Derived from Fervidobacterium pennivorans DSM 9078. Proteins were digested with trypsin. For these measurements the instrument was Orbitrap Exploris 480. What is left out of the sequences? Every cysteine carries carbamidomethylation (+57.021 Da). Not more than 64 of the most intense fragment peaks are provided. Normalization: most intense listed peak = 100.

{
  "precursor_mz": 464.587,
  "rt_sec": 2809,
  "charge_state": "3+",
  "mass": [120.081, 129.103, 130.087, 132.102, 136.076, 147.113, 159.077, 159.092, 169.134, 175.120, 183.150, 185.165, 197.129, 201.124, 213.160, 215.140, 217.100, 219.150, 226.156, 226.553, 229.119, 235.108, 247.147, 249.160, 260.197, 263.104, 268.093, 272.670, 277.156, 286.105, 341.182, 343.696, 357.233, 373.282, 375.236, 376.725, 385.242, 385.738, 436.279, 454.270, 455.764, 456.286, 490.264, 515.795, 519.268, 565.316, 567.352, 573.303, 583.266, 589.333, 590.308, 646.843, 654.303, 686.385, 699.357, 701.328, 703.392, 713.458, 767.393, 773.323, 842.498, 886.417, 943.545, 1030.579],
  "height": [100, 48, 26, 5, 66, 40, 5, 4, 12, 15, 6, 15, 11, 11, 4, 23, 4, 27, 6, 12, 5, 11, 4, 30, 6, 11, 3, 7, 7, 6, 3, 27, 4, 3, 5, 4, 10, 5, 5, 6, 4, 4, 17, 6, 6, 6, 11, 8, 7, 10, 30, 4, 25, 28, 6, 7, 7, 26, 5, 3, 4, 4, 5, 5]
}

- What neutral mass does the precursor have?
  Take the m/z, subtract 1.00728, multiply what remains by 3, and you get 1390.739 Da.

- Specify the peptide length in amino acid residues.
  A total of 12 residues.

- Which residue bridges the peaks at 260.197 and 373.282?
  The gap equals 113.085 and corresponds to leucine or isoleucine (L/I), which has a residue mass of 113.084.

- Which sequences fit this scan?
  {"VFDSTEPKDLIK": 0.99}

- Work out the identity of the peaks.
  147.113 -> y1; 260.197 -> y2; 373.282 -> y3; 713.458 -> y6; 357.233 -> y6++; 842.498 -> y7; 943.545 -> y8; 1030.579 -> y9; 515.795 -> y9++; 573.303 -> y10++; 646.843 -> y11++; 247.147 -> b2; 129.103 -> y1-H2O; 130.087 -> y1-NH3; 219.150 -> a2; 341.182 -> int PKD; 454.270 -> int PKDL; 567.352 -> int PKDLI; 120.081 -> immonium F

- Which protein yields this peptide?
  RNA polymerase sigma factor (Ferpe_0098, H9U9R7), residues 87 to 98.

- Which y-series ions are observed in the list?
  y1, y2, y3, y6, y7, y8, y9, y10 and y11.

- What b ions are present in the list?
  b2.

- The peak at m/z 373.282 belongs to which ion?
  m/z: 373.282 | Ion: y3 | Description: the last 3 residues (LIK), charge 1+